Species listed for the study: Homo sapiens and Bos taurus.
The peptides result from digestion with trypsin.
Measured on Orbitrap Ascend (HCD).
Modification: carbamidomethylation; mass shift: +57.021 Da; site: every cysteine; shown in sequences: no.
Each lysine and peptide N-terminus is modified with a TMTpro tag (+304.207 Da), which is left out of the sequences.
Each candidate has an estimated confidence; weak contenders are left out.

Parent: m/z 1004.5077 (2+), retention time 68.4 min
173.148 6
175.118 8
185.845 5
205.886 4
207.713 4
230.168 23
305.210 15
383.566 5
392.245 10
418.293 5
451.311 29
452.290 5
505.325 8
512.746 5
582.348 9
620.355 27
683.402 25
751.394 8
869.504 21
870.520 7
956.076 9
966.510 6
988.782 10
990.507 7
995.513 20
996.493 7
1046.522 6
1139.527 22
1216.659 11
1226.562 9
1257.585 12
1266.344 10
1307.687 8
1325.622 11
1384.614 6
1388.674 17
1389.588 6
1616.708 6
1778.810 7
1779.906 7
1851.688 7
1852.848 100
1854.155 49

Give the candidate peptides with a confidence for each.
SIDMSWDSVTMK (confidence 99%)

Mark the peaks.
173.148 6 ?
175.118 8 ?
185.845 5 ?
205.886 4 ?
207.713 4 ?
230.168 23 ?
305.210 15 tag ion
383.566 5 ?
392.245 10 b1+
418.293 5 ?
451.311 29 y1+
452.290 5 ?
505.325 8 b2+
512.746 5 ?
582.348 9 y2+
620.355 27 b3+
683.402 25 y3+
751.394 8 b4+
869.504 21 y5+
870.520 7 ?
956.076 9 ?
966.510 6 y6-H2O+
988.782 10 ?
990.507 7 ?
995.513 20 precursor-H2O++
996.493 7 ?
1046.522 6 ?
1139.527 22 b7+
1216.659 11 ?
1226.562 9 b8+
1257.585 12 ?
1266.344 10 ?
1307.687 8 ?
1325.622 11 b9+
1384.614 6 ?
1388.674 17 y9+
1389.588 6 ?
1616.708 6 ?
1778.810 7 ?
1779.906 7 ?
1851.688 7 ?
1852.848 100 ?
1854.155 49 ?

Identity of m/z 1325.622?
m/z 1325.622 corresponds to b9+, i.e. the first 9 residues (SIDMSWDSV), charge 1+.

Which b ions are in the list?
b1, b2, b3, b4, b7, b8 and b9.

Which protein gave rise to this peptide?
Poly(U)-binding-splicing factor PUF60 (PUF60, Q9UHX1, Homo sapiens), residues 157 to 168 (shared; other genes: 1).

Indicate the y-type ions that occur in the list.
y1, y2, y3, y5 and y9.